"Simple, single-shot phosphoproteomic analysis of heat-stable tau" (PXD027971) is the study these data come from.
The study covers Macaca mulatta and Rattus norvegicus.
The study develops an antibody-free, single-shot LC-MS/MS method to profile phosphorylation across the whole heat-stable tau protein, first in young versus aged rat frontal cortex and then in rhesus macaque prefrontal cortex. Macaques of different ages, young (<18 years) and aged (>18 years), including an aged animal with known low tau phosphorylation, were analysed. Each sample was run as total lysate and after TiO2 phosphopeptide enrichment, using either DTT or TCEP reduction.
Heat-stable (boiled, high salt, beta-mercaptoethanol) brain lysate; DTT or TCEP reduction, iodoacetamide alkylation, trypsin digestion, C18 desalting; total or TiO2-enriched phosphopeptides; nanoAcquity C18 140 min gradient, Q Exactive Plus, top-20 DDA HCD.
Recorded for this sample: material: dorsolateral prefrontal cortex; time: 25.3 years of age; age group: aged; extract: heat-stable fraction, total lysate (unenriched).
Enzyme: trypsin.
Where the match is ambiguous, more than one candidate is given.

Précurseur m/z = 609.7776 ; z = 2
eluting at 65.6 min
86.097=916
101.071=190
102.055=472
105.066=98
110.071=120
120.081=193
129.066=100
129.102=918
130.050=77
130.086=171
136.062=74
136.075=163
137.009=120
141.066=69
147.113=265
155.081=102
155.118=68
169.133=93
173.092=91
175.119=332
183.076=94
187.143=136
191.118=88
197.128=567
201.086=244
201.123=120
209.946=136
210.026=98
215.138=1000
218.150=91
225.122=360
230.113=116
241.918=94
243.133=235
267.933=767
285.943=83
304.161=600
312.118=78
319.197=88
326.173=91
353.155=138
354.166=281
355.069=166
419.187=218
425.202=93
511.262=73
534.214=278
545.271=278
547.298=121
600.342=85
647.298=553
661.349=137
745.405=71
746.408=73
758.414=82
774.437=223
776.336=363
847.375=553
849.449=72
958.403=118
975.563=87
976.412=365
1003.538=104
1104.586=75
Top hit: ELEAELDDER
Confidence: 99%
Alternative assignments: n/a
Modifications: none
Molecular formula: C49H79N13O23
Calculated mass: 1217.5412 Da
Precursor error: -0.4 ppm
Precursor neutral mass: 1217.541 Da
Order not fixed by the main ion series: E1-L2
Peaks accounted for: 86.097 immonium L/I, 102.055 a1, 173.092 internal-EA-CO, 175.119 y1, 183.076 internal-EA-H2O, 201.086 internal-EA, 215.138 a2, 225.122 b2-H2O, 243.133 b2, 304.161 y2, 354.166 b3-H2O, 419.187 y3, 425.202 b4-H2O, 534.214 y4, 647.298 y5, 776.336 y6, 847.375 y7, 958.403 y8-H2O, 976.412 y8
Likely interfering peptide: ITTQLDQVTAK, 2+, precursor 609.34. Ions: 147.113 y1, 218.150 y2, 319.197 y3, 661.349 y6, 774.437 y7, 1003.538 y9, 1104.586 y10